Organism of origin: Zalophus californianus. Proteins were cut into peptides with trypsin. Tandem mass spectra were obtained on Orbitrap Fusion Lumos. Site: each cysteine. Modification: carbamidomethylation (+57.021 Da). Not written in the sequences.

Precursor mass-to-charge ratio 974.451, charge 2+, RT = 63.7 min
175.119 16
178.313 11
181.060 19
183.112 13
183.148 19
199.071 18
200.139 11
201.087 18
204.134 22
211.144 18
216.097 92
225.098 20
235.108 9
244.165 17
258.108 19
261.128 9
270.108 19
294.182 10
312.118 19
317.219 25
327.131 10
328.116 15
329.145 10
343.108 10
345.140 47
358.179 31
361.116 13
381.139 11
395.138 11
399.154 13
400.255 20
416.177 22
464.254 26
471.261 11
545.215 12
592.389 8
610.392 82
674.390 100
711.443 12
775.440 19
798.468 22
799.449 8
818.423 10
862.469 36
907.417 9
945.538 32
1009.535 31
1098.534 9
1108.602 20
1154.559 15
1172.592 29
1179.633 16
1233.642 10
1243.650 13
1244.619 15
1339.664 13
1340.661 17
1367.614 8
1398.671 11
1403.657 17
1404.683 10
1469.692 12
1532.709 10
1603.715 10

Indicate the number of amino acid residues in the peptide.
17 residues long.

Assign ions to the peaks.
204.134 [y2 +GK], 317.219 [y3 +L], 464.254 [y4 +M[Oxidation]], 674.390 [y6 +PL], 775.440 [y7 +T], 862.469 [y8 +S], 1009.535 [y9 +F], 1172.592 [y10 +Y], 1243.650 [y11 +A], 1403.657 [y12 +C], 1532.709 [y13 +E], 216.097 [b2 +SQ], 345.140 [b3 +E], 416.177 [b4 +A], 545.215 [b5 +E], 400.255 [y4-CH4SO], 610.392 [y6-CH4SO], 711.443 [y7-CH4SO], 798.468 [y8-CH4SO], 945.538 [y9-CH4SO], 1108.602 [y10-CH4SO], 1179.633 [y11-CH4SO], 1339.664 [y12-CH4SO], 199.071 [b2-NH3], 327.131 [b3-H2O], 328.116 [b3-NH3], 399.154 [b4-NH3], 183.148 [int PL-CO], 201.087 [int EA], 211.144 [int PL], 235.108 [int AY], 258.108 [int QE], 261.128 [int LM[Oxidation]], 329.145 [int QEA], 343.108 [int AEC-H2O], 358.179 [int PLM[Oxidation]], 361.116 [int AEC], 395.138 [int CAY], 471.261 [int PLM[Oxidation]L], 1340.661 [y12-CH4SO+i]

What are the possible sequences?
- SQEAECAYFSTPLM[Oxidation]LGK (almost certain, 99%)

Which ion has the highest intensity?
The m/z 674.390 peak is y6, meaning the last 6 residues (PLMLGK), charge 1+.